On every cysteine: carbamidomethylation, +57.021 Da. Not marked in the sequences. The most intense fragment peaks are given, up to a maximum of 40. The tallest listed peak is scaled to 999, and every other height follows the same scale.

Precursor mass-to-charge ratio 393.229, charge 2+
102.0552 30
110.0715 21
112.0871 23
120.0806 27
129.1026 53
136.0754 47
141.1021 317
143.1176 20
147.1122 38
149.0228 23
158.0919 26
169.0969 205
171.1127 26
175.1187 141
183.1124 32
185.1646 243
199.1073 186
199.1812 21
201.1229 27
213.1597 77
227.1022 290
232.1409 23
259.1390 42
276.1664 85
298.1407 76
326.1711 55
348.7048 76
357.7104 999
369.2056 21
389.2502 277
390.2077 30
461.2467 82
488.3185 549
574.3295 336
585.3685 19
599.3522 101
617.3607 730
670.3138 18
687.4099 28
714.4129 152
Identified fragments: y1 +R at 175.12, y2 +T at 276.17, y3 +L at 389.25, y4 +V at 488.32, y5 +E at 617.36, y6 +P at 714.41, y6^2+ at 357.71, b2 +AP at 169.10, b3 +E at 298.14, y1-NH3 at 158.09, y2-NH3 at 259.14, y5-H2O at 599.35, y6-H2O^2+ at 348.70, a2 at 141.10, int PE-CO at 199.11, int PE at 227.10, int PEV at 326.17, immonium E at 102.06, immonium R-NH3 at 112.09
Peptide call: APEVLTR (prob. 99%)
Elemental formula: C34H60N10O11
Calculated mass: 784.4443 Da
Explained intensity: 78%
Backbone bonds with an ion: 6 of 6
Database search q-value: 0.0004
From protein: catechol O-methyltransferase (AXG93_4486s1130, A0A176WAD1)
Precursor neutral mass: 784.443 Da
Order taken from the database: none
Further peaks fit a co-eluting peptide: VILATNR [z=2] - b2 at 213.16, y3 at 390.21, y4 at 461.25, y5 at 574.33, y6 at 687.41

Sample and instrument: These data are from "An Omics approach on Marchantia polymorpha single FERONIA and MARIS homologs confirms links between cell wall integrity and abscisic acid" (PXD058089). Origin (species): Marchantia polymorpha. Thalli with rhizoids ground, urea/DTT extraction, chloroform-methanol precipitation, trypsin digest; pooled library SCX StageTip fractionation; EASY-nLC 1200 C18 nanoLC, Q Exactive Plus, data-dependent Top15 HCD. Conditions of this sample: run type: fraction series; material: thallus with rhizoids; pooled conditions: Tak-1, Tak-2, Mpfer-1, Mpmri-1; extract: strong cation exchange fractionation; fraction: SCX fraction 6. Peptides were generated by digestion with trypsin. Instrument: Q Exactive Plus (fragmentation by HCD).